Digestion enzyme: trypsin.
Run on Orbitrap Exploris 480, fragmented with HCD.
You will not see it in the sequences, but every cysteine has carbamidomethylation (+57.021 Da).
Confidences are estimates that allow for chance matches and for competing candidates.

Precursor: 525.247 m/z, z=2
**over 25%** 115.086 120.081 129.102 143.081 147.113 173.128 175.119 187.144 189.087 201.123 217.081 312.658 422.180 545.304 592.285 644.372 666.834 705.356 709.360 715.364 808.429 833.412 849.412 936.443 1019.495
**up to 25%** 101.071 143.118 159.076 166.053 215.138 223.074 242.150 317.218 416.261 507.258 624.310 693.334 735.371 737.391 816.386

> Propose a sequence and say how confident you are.
SEQSWDGLK (prob. 0.99)

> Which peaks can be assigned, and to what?
101.071 → imm(Q)
129.102 → y1-H2O
147.113 → y1
189.087 → a2
217.081 → b2
317.218 → y3
705.356 → y6
816.386 → y7-NH3
833.412 → y7
Probable second peptide in the scan: ISNDLCSLK (2+), giving b2 201.123, y4 507.258, y6 735.371, y7 849.412, y8 936.443